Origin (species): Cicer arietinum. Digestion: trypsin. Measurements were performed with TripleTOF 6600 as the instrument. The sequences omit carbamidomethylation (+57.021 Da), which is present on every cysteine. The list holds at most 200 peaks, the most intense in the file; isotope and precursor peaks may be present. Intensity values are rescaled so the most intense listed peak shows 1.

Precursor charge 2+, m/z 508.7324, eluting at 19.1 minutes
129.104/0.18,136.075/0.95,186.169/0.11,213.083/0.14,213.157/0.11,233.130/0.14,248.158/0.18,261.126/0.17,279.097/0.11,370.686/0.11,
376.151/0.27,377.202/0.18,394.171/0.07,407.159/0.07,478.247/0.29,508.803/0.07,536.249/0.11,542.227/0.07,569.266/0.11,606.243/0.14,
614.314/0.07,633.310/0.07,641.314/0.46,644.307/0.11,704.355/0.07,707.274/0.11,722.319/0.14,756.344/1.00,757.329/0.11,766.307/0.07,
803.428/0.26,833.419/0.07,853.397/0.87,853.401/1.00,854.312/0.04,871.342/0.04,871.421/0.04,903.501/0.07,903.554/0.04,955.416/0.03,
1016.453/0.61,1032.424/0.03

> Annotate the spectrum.
y2 248.158
y3 377.202
y4 478.247
y5 641.314
y6 756.344
y7 853.397
b2 261.126
b3 376.151
y1-H2O 129.104
a2 233.130
prec 1016.453
internal DY 279.097
internal PDYTE 606.243
immonium Y 136.075

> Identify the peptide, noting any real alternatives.
1. YPDYTETK (secure, 99%)

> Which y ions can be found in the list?
y2, y3, y4, y5, y6 and y7.

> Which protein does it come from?
peptidylprolyl isomerase (LOC101496500, A0A1S2XNC0), residues 93 to 100.

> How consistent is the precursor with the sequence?
A theoretical m/z of 508.7322 puts the error at +0.4 ppm.